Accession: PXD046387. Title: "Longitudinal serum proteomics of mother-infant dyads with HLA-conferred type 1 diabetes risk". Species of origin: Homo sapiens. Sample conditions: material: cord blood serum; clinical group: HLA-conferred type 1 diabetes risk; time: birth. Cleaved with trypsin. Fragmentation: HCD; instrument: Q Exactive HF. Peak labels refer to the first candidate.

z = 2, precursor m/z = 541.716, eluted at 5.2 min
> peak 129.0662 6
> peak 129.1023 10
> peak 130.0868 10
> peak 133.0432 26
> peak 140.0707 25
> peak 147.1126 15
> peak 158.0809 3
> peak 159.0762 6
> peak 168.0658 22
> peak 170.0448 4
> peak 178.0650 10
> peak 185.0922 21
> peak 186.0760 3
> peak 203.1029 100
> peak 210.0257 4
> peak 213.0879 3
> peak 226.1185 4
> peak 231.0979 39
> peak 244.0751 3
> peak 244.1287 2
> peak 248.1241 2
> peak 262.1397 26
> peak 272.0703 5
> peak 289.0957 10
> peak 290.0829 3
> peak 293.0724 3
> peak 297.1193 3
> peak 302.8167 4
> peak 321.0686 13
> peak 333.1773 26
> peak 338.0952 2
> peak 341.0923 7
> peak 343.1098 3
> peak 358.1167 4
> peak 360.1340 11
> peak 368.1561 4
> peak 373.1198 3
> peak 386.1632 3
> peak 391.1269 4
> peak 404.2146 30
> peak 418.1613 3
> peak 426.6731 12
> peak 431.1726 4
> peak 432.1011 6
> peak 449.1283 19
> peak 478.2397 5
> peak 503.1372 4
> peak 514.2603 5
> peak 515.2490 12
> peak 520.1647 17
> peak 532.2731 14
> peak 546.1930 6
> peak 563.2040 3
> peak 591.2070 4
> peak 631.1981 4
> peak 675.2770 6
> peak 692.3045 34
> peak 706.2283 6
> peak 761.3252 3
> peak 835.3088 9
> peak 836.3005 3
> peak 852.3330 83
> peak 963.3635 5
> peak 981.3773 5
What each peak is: 129.1023 [y1-H2O] | 130.0868 [y1-NH3] | 133.0432 [imm(C(cam))] | 147.1126 [y1] | 203.1029 [a2] | 213.0879 [b2-H2O] | 231.0979 [b2] | 244.1287 [y2-H2O] | 262.1397 [y2] | 272.0703 [int(EC[Carbamidomethyl]-H2O)] | 289.0957 [int(C[Carbamidomethyl]Q)] | 290.0829 [int(EC[Carbamidomethyl])] | 293.0724 [int(C[Carbamidomethyl]C[Carbamidomethyl]-CO)] | 321.0686 [int(C[Carbamidomethyl]C[Carbamidomethyl])] | 333.1773 [y3] | 360.1340 [int(C[Carbamidomethyl]QA)] | 373.1198 [b3-H2O] | 391.1269 [b3] | 404.2146 [y4] | 418.1613 [y7-NH3(2+)] | 426.6731 [y7(2+)] | 431.1726 [int(C[Carbamidomethyl]QAA)] | 449.1283 [int(C[Carbamidomethyl]C[Carbamidomethyl]Q)] | 514.2603 [y5-H2O] | 515.2490 [y5-NH3] | 520.1647 [int(C[Carbamidomethyl]C[Carbamidomethyl]QA)] | 532.2731 [y5] | 675.2770 [y6-NH3] | 692.3045 [y6] | 835.3088 [y7-NH3] | 852.3330 [y7] | 963.3635 [y8-H2O] | 981.3773 [y8]
Candidate peptides:
#1 TEC[Carbamidomethyl]C[Carbamidomethyl]QAADK (0.99)
Formula: C40H67N13O18S2
Taxon: Homo sapiens
Measured neutral mass: 1081.417 Da
Specificity: one end was not made by the enzyme
Order not shown by the fragments: none